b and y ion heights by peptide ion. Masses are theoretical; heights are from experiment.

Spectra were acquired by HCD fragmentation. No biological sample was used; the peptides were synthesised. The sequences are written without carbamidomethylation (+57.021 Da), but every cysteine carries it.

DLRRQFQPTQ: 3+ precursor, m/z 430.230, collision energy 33
147.076	54	y(1)
229.118	2	b(2)
248.124	3	y(2)
271.164	2	b(4)++
335.193	6	b(5)++
345.177	3	y(3)
408.727	32	b(6)++
472.757	100	b(7)++
521.283	7	b(8)++
530.786	1	y(8)++
571.807	15	b(9)++

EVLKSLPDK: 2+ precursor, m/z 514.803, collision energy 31
147.113	54	y(1)
229.118	47	b(2)
262.140	21	y(2)
344.205	14	y(6)++
359.193	100	y(3)
400.747	33	y(7)++
450.282	20	y(8)++
472.277	11	y(4)
557.329	6	b(5)
559.309	66	y(5)
670.413	16	b(6)
687.404	62	y(6)
800.488	92	y(7)
882.493	10	b(8)

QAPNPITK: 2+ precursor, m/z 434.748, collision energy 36
147.113	22	y(1)
200.103	11	b(2)
248.160	74	y(2)
335.200	20	y(6)++
361.245	7	y(3)
411.199	1	b(4)
458.297	100	y(4)
572.340	25	y(5)
669.393	42	y(6)
740.430	3	y(7)

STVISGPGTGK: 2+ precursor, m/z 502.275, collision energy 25
189.087	22	b(2)
204.134	3	y(2)
288.155	31	b(3)
305.182	2	y(3)
358.701	2	y(8)++
401.239	11	b(4)
408.235	11	y(9)++
458.759	1	y(10)++
459.256	8	y(5)
488.271	5	b(5)
516.278	31	y(6)
603.310	100	y(7)
716.394	79	y(8)
815.462	37	y(9)

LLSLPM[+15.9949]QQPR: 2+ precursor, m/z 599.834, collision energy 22
227.175	38	b(2)
272.172	12	y(2)
314.207	32	b(3)
386.692	67	y(6)++
400.230	3	y(3)
427.292	12	b(4)
443.234	18	y(7)++
486.750	35	y(8)++
528.289	2	y(4)
543.292	10	y(9)++
675.324	2	y(5)
772.377	100	y(6)
885.461	7	y(7)
927.497	2	b(8)
972.493	36	y(8)

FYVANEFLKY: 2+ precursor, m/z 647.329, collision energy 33
182.081	7	y(1)
310.176	54	y(2)
311.139	100	b(2)
410.207	14	b(3)
423.260	18	y(3)
481.245	5	b(4)
570.329	19	y(4)
699.371	6	y(5)
813.414	21	y(6)
884.451	64	y(7)
983.520	90	y(8)
1146.583	13	y(9)

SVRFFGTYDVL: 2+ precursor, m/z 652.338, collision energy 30
132.102	8	y(1)
187.108	12	b(2)
231.170	12	y(2)
343.209	6	b(3)
398.211	3	b(7)++
479.743	1	b(8)++
490.277	4	b(4)
537.256	17	b(9)++
637.346	13	b(5)
694.367	8	b(6)
795.415	25	b(7)
958.478	9	b(8)
1073.505	100	b(9)
1117.568	2	y(9)
1172.573	9	b(10)

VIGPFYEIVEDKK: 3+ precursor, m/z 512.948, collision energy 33
147.113	16	y(1)
213.160	38	b(2)
270.181	5	b(3)
275.208	53	y(2)
309.676	1	y(5)++
366.219	2	y(6)++
390.235	23	y(3)
430.740	1	y(7)++
512.271	5	y(8)++
514.302	6	b(5)
519.277	36	y(4)
585.806	8	y(9)++
618.346	57	y(5)
634.332	46	y(10)++
662.843	100	y(11)++
677.366	5	b(6)
719.385	11	y(12)++
731.430	52	y(6)
806.408	12	b(7)
860.472	63	y(7)
919.492	2	b(8)
1023.536	74	y(8)
1170.604	38	y(9)
1267.657	1	y(10)
1324.678	2	y(11)

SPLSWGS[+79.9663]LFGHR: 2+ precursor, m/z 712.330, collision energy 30
175.119	38	y(1)
185.092	87	b(2)
298.176	84	b(3)
312.178	21	y(2)
369.199	64	y(3)
385.208	79	b(4)
516.268	55	y(4)
563.745	45	y(9)++
571.287	64	b(5)
620.287	37	y(10)++
629.352	29	y(5)
668.814	30	y(11)++
796.350	17	y(6)
853.372	66	y(7)
1039.451	75	y(8)
1126.483	100	y(9)
1239.567	33	y(10)